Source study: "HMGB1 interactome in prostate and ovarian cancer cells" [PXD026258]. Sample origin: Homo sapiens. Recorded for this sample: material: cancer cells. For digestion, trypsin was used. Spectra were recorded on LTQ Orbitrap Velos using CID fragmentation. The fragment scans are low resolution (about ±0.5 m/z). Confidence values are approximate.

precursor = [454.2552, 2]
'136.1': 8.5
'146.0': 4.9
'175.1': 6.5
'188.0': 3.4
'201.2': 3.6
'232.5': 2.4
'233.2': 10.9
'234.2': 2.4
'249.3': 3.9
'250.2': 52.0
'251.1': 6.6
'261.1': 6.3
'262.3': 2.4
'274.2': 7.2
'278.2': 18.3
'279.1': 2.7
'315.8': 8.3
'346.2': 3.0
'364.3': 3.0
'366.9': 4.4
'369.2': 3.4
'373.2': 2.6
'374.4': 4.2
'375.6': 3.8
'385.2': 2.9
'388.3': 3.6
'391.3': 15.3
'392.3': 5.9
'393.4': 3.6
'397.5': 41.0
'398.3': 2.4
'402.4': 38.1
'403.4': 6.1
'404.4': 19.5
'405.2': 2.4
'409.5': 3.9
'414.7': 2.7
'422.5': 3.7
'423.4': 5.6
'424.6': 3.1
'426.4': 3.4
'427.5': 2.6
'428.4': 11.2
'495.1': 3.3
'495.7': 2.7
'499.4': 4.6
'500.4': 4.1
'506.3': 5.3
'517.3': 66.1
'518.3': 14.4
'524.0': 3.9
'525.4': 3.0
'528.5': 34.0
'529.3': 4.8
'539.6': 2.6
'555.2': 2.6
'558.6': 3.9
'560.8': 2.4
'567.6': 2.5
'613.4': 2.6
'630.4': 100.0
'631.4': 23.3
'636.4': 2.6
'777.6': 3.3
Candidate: NYIDKVR, 0.95
Precursor error: +3.9 ppm
Matched intensity: 66%
Stretches of unproven order: none
Assignments: immonium Y = 136.1, y1+ = 175.1, a2+ = 250.2, b2-NH3+ = 261.1, y2+ = 274.2, b2+ = 278.2, y5++ = 315.8, b3-H2O+ = 373.2, b3+ = 391.3, y6++ = 397.5, y3+ = 402.4, y3+ isotope = 403.4, y4-H2O+ = 499.4, b4+ = 506.3, y4+ = 517.3, y4+ isotope = 518.3, y5-NH3+ = 613.4, y5+ = 630.4, y5+ isotope = 631.4